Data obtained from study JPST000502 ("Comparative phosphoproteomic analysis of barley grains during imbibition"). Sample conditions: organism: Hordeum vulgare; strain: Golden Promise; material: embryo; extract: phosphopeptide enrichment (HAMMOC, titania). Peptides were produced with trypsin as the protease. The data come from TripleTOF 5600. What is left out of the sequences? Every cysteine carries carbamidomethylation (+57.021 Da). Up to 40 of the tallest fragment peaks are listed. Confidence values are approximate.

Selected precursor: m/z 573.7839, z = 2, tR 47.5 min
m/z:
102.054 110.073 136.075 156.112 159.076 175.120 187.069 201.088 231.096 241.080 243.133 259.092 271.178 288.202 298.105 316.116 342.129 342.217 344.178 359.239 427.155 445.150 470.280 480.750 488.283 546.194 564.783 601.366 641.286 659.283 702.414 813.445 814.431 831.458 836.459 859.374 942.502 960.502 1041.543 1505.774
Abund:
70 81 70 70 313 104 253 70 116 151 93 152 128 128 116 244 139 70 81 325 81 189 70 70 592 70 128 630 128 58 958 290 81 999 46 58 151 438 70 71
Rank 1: GEEERWKGR
Probability correct: 75%
Lower-ranked matches: GEEEWRKGR (5%); another sequence or form (20%)
Observed mass: 1145.553 Da
Fragment ions (best match): 102.054 immonium E, 159.076 a2, 175.120 y1, 187.069 b2, 231.096 internal EE-CO, 241.080 internal EE-H2O, 259.092 internal EE, 298.105 b3-H2O, 316.116 b3, 445.150 b4, 480.750 y7++, 564.783 prec-H2O++, 702.414 y5, 813.445 y6-H2O, 814.431 y6-NH3, 831.458 y6, 942.502 y7-H2O, 960.502 y7